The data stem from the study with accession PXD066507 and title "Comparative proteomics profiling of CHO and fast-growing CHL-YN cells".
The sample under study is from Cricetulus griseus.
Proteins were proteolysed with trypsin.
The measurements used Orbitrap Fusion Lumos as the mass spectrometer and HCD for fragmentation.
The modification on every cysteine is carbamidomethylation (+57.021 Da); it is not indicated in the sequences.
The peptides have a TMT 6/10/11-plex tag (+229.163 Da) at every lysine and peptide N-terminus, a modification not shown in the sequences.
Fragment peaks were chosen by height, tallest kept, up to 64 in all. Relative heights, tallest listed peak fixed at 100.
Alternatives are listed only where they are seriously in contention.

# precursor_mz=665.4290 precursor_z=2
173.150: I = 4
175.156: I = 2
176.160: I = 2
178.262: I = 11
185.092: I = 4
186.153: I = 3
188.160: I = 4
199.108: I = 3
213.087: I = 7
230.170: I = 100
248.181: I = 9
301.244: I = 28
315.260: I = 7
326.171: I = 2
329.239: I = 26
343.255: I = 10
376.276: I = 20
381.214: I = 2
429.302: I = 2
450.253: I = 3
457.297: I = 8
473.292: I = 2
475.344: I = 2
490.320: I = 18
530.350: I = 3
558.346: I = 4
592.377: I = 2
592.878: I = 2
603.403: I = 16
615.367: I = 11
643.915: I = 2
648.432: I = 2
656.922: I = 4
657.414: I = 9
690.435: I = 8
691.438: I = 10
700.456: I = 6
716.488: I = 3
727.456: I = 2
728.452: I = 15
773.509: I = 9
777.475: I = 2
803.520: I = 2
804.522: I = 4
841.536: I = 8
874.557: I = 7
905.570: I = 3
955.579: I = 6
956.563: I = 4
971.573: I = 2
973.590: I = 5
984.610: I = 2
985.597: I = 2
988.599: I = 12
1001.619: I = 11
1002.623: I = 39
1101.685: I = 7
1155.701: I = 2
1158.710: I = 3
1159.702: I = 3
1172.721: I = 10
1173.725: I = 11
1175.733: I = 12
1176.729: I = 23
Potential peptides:
1) VPTISINK, firm
Mods: only the fixed ones
Chemical formula: C55[13C]8H110N12[15N]2O16
Monoisotopic mass: 1328.8433 Da
Precursor error: +0.1 ppm
Matched intensity: 42%
Observed mass: 1328.843 Da
Stretches of unproven order: P2-T3
Ions assigned: 230.17: intact tag, 301.24: a1, 329.24: b1, 376.28: y1, 473.29: y2-NH3, 490.32: y2, 603.40: y3, 656.92: p-NH3²⁺, 690.44: y4, 727.46: b5, 803.52: y5, 1001.62: y7